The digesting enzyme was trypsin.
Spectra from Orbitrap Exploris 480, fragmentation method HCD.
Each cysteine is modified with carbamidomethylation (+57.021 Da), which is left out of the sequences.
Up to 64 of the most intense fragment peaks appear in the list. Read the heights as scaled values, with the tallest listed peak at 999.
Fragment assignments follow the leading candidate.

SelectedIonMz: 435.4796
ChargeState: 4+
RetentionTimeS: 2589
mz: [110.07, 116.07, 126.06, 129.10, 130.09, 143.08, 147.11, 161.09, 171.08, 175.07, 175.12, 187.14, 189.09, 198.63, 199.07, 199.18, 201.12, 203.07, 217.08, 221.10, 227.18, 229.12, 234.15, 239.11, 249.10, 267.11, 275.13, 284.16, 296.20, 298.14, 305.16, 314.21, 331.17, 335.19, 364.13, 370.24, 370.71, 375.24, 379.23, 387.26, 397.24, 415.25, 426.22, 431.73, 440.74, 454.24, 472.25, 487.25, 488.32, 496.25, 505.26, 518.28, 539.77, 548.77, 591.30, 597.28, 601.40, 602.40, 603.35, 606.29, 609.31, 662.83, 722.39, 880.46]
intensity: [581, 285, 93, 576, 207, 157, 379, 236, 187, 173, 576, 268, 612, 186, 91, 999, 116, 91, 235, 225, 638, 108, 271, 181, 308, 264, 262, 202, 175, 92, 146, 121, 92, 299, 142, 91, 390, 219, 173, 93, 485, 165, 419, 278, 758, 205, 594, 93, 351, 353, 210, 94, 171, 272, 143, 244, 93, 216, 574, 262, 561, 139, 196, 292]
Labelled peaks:
199.18 a2
440.74 y8²⁺
227.18 b2
189.09 int(ST)
472.25 y4
110.07 immonium H
129.10 y1-H2O
609.31 y5
397.24 b4-H2O
147.11 y1
496.25 y9-H2O²⁺
335.19 y3
880.46 y8
431.73 y8-H2O²⁺
548.77 y10²⁺
234.15 y2
275.13 int(HH)
606.29 y11²⁺
597.28 y11-H2O²⁺
161.09 int(ST-CO)
217.08 int(SE)
221.10 int(HT-H2O)
505.26 y9²⁺
130.09 y1-NH3
454.24 y4-H2O
722.39 y6
171.08 int(ST-H2O)
239.11 int(HT)
296.20 b3-H2O
175.07 int(DS-CO)
539.77 y10-H2O²⁺
415.25 b4
305.16 y5²⁺
591.30 y5-H2O
662.83 y12²⁺
314.21 b3
201.12 int(IS)
229.12 int(LD)
387.26 a4
203.07 int(DS)
199.07 int(SE-H2O)
Match: IISTLDSEGTIHHTSK [99%]
Theoretical neutral mass: 1737.8897 Da
Matched intensity: 70%
Measured neutral mass: 1737.889 Da